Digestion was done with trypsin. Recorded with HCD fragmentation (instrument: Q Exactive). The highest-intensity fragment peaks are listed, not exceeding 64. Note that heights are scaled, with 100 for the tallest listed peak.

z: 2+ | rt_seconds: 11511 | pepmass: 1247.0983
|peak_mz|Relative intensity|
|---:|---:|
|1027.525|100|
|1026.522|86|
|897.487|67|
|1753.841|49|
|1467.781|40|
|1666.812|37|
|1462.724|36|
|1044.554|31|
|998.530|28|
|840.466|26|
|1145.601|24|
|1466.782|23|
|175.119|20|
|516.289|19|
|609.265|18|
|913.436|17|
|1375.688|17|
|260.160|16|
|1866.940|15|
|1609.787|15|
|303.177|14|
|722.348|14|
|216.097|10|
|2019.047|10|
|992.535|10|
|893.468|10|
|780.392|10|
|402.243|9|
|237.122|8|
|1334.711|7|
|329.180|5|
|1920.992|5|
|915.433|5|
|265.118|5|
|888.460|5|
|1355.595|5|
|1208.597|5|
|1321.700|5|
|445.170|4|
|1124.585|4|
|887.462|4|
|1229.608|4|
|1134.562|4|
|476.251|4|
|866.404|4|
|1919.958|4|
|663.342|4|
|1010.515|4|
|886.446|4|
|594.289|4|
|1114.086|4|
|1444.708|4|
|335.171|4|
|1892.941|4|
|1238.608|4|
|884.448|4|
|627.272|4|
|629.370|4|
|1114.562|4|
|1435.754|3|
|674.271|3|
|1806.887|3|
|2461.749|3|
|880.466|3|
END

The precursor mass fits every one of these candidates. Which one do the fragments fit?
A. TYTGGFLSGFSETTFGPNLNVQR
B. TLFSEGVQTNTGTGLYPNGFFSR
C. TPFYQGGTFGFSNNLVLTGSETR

Answer: A (TYTGGFLSGFSETTFGPNLNVQR). Count the b and y ions that match: 17 for A, 1 for B and 1 for C.

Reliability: 0.90
Ions assigned: y1 = 175.119, y2 = 303.177, y3 = 402.243, y4 = 516.289, y5 = 629.370, y7 = 840.466, y8 = 897.487, y9 = 1044.554, y10 = 1145.601, y12 = 1375.688, y13 = 1462.724, y14 = 1609.787, y15 = 1666.812, y16 = 1753.841, y17 = 1866.940, b2 = 265.118, b6 = 627.272, y8-NH3 = 880.466, y9-NH3 = 1027.525, y13-H2O = 1444.708, b6-H2O = 609.265, b7-H2O = 722.348, b9-H2O = 866.404, a2 = 237.122, int. TGG = 216.097